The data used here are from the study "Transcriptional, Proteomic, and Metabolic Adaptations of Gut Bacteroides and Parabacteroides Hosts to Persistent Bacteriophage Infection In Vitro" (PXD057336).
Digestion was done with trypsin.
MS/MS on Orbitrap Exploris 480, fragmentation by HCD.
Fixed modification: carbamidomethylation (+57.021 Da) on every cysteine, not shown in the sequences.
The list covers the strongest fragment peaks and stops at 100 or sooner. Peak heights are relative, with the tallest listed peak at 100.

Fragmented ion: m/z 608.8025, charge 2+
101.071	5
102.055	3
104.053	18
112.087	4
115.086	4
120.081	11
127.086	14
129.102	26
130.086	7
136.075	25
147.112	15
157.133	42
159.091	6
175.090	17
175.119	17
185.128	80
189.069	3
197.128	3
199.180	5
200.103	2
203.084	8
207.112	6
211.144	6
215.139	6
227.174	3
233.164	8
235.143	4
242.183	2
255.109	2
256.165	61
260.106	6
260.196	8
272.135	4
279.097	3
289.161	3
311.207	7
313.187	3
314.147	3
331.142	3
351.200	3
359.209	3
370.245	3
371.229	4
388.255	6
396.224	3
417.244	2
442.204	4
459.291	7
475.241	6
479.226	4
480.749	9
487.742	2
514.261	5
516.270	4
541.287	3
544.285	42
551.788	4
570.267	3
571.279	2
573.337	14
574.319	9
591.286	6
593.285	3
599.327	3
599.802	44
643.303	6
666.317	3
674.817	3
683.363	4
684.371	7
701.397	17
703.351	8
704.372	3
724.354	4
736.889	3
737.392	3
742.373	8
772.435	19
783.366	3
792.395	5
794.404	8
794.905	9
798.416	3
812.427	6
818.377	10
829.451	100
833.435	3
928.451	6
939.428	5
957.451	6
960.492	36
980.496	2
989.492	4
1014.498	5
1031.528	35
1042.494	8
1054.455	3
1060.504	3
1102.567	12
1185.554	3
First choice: ELRDEVWNR [0.90]
Theoretical neutral mass: 1215.5996 Da
Precursor mass error: -7.5 ppm
Share of listed intensity explained: 21%
Backbone bonds with an ion: 8 of 8
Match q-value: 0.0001
Order taken from the database: none
What each peak is: {"a1": 102.055, "immonium R-17": 112.087, "immonium W": 159.091, "y1": 175.119, "a2": 215.139, "y2-17": 272.135, "y2": 289.161, "y3": 475.241, "y7-17^2+": 479.226, "y7^2+": 487.742, "b4": 514.261, "y8^2+": 544.285, "prec-18^2+": 599.802, "b5": 643.303, "y5": 703.351, "b6-18": 724.354, "b6": 742.373, "y6": 818.377, "b7": 928.451, "y7-17": 957.451, "a8": 1014.498, "b8": 1042.494}
Probably mixed in: LAAMGAQNAQLK (2+, m/z 608.33): y1 147.112, b2 185.128, b3 256.165, y2 260.196, y3 388.255, y4 459.291, y5 573.337, y6 701.397, y7 772.435, y8 829.451, y9 960.492, y10 1031.528, y11 1102.567